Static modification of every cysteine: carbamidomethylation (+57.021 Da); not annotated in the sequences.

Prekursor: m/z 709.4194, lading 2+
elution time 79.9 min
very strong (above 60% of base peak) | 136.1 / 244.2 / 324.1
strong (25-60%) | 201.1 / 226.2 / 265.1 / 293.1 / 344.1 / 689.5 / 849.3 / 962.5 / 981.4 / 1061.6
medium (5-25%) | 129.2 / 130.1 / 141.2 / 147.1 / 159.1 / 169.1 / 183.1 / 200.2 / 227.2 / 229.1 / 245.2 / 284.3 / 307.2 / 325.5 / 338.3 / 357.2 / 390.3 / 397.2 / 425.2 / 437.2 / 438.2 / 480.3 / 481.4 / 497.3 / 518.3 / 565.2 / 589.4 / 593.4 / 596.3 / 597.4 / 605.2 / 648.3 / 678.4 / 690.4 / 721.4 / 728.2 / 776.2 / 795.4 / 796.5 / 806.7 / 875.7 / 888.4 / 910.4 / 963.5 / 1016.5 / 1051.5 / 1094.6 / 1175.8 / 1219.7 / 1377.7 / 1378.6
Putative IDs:
1) WHIQLGNIVIPK, probability 0.99
Formula: C68H108N18O15; Mass error: +0.1 ppm; Bond coverage: 9 of 11; Source protein: Aldo-keto reductase MSMEG_2408/MSMEI_2347 (MSMEG_2408, A0QV10); Residues: 218-229; Species: Mycolicibacterium smegmatis; Order taken from the database: W1-H2, G6-N7
Fragment matches:
244.2	y2
324.1	b2
962.5	b8
849.3	b7
1061.6	b9
226.2	y2-H2O
147.1	y1
437.2	b3
1094.6	y10
130.1	y1-NH3
565.2	b4
678.4	b5
129.2	y1-H2O
425.2	b7++
963.5	b8 isotope
357.2	y3

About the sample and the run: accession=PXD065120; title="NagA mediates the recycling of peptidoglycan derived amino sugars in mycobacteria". Taxon: Mycolicibacterium smegmatis. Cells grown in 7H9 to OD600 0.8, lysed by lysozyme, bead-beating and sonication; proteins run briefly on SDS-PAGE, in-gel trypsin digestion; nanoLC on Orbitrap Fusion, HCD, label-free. Experimental condition: material: whole cells; medium: Middlebrook 7H9; time: mid-exponential phase (OD600 0.8); genotype: nagA deletion mutant. Digestion was done with trypsin. The mass spectrometer used for acquisition was Orbitrap Fusion. Fragment m/z values are accurate only to about 0.5.